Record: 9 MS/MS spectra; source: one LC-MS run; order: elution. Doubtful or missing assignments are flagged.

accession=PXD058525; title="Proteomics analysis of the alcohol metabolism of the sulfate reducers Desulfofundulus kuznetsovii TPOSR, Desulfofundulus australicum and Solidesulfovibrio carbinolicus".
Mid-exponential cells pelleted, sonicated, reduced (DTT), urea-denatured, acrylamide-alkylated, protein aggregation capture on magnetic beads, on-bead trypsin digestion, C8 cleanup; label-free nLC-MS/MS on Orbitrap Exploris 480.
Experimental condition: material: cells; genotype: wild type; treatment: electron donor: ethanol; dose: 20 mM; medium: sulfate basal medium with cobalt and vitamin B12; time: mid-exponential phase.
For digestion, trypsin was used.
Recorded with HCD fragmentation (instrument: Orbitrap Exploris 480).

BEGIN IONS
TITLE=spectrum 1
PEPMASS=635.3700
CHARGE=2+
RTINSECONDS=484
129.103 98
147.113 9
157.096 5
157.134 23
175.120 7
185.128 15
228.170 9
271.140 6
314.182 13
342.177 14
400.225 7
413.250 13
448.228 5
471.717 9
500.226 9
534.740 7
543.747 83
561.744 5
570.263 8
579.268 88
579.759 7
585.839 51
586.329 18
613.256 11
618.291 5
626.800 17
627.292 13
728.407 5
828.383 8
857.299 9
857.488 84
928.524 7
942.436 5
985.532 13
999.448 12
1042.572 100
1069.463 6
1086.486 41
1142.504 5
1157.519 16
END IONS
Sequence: VKGGAPGQVTVTR, high, 95%
Backbone bonds with an ion: 6 of 12
Matched peaks: 1042.57 y11, 857.49 y8, 585.84 y12²⁺, 314.18 internal-KGGA, 413.25 b5, 985.53 y10, 228.17 b2, 928.52 y9, 175.12 y1

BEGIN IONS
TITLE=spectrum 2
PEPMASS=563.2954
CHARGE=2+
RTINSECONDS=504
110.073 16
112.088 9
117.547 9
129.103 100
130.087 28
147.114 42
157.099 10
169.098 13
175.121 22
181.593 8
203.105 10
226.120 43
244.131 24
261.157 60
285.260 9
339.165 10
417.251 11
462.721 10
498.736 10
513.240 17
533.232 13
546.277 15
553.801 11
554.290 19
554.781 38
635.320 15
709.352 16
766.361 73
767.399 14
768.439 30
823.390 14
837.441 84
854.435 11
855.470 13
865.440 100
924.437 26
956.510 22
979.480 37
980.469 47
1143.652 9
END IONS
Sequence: no reliable match

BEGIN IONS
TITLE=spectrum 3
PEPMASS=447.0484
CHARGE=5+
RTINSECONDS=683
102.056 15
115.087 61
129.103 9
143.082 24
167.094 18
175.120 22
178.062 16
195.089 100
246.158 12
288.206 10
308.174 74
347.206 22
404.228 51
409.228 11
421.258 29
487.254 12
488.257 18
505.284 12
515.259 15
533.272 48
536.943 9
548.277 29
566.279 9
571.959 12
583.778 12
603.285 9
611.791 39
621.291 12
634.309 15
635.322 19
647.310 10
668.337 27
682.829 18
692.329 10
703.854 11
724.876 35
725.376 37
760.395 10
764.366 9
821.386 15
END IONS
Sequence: unknown

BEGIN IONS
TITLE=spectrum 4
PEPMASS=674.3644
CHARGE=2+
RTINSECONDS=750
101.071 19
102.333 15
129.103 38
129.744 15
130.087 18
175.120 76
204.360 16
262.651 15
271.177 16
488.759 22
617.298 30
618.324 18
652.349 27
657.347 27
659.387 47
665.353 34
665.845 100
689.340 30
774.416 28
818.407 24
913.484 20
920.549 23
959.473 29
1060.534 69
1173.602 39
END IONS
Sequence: AAQFRDQAATLR, high, 90%
Backbone bonds with an ion: 5 of 11
Matched peaks: 665.85 prec-NH3²⁺, 175.12 y1, 1060.53 b10, 659.39 y6, 1173.60 b11, 665.35 prec-H2O²⁺, 689.34 b6, 959.47 b9, 774.42 y7, 913.48 y8-NH3, 101.07 immonium Q, 271.18 y2-NH3

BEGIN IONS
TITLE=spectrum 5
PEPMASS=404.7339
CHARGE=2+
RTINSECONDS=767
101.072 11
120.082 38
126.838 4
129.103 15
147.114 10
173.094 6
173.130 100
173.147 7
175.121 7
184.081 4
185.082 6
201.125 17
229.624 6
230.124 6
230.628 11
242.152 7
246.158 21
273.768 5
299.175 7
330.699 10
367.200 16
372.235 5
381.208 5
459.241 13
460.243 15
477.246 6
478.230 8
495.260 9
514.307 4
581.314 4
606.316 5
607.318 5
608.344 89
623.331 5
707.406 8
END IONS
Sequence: TVLQGYK, high, 95%
Backbone bonds with an ion: 4 of 6
Matched peaks: 173.13 a2, 608.34 y5, 201.13 b2, 367.20 y3, 129.10 y1-H2O, 101.07 immonium Q, 147.11 y1, 495.26 y4, 478.23 y4-NH3, 299.18 internal-LQG, 242.15 internal-LQ, 477.25 y4-H2O

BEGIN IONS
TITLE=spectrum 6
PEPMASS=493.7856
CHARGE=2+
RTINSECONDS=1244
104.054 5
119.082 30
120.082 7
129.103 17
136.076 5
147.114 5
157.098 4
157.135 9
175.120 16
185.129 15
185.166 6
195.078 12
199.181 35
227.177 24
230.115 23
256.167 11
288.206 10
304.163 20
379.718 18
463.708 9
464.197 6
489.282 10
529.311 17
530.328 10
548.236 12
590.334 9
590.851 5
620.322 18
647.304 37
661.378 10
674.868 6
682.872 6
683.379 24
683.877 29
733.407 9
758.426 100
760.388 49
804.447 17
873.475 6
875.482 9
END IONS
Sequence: LLIVEDER, high, 90%
Backbone bonds with an ion: 6 of 7
Matched peaks: 760.39 y6, 647.30 y5, 199.18 a2, 227.18 b2, 304.16 y2, 175.12 y1, 548.24 y4, 873.48 y7

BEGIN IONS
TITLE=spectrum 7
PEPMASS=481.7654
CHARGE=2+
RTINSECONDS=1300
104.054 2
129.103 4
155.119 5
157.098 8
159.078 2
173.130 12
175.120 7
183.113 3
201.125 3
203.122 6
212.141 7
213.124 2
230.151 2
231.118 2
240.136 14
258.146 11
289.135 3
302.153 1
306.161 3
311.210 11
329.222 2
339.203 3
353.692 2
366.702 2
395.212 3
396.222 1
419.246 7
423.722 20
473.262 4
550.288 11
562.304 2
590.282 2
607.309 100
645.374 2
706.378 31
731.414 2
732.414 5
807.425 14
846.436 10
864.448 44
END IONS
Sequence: MVAVGMLNK, very low, 30%
Matched peaks: 203.12 a2, 732.41 y7, 129.10 y1-H2O, 104.05 immonium M, 562.30 y5, 231.12 b2, 366.70 y7²⁺, 302.15 b3

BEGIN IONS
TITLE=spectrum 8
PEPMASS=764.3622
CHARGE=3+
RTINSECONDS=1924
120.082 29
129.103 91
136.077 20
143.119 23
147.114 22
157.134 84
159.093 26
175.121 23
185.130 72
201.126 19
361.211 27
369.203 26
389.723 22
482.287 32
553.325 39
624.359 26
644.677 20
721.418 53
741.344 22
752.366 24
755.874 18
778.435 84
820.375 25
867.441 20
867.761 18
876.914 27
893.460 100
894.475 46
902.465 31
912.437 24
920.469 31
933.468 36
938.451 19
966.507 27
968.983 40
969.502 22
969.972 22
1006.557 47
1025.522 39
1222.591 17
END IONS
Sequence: AVLWHQGESDVMWNFSQEK, low, 60%
Matched peaks: 129.10 y1-H2O, 120.08 immonium F, 159.09 immonium W, 752.37 y6, 143.12 a2, 147.11 y1, 938.45 y7, 1222.59 b11
Probable co-eluting peptide: ALLSAMTGAMAHRGPDGEGLLIDGPAALGHR [z=4] - 175.12 y1, 185.13 b2, 482.29 y4, 553.33 y5, 624.36 y6, 778.44 y8, 893.46 y9

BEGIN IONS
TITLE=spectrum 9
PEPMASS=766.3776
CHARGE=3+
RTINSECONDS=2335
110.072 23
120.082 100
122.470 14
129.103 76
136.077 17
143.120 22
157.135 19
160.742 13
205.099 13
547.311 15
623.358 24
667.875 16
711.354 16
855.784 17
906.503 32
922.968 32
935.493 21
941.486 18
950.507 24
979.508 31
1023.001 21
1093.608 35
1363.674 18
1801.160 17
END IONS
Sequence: no peptide assigned